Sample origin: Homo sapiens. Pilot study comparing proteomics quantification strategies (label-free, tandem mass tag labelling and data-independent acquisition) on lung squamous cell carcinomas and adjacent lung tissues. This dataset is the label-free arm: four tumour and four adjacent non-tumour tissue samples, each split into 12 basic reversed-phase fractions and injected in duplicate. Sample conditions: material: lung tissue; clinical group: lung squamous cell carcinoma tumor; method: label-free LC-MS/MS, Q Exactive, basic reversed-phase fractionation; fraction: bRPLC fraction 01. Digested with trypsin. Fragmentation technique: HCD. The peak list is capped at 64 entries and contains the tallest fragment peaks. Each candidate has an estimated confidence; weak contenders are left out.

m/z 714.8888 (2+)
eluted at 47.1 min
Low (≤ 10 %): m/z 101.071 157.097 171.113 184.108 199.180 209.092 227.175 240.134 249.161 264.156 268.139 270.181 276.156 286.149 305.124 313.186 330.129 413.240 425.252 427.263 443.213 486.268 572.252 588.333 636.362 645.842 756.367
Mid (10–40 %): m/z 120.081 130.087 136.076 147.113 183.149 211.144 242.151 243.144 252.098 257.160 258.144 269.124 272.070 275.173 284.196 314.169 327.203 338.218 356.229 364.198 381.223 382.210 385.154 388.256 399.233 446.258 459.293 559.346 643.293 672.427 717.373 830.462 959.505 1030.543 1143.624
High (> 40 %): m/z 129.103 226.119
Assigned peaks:
- 147.113: y1
- 275.173: y2
- 388.256: y3
- 459.293: y4
- 588.333: y5
- 717.373: y6
- 830.462: y7
- 959.505: y8
- 1030.543: y9
- 1143.624: y10
- 636.362: y11 2+
- 286.149: b2
- 399.233: b3
- 129.103: y1-H2O
- 130.087: y1-NH3
- 257.160: y2-H2O
- 258.144: y2-NH3
- 268.139: b2-H2O
- 269.124: b2-NH3
- 381.223: b3-H2O
- 382.210: b3-NH3
- 313.186: int ALQ
- 314.169: int LAE
- 330.129: int EEA
- 443.213: int AELE
- 101.071: immonium Q
What it could be:
- [Carbamyl]-NKLAELEEALQK - confident
Mods: carbamylation on the N-terminus | Theoretical neutral mass: 1427.7620 Da | Intensity explained: 52% | Protein: Keratin, type II cytoskeletal 5 (KRT5, P13647) | Species: Homo sapiens | Measured neutral mass: 1427.763 Da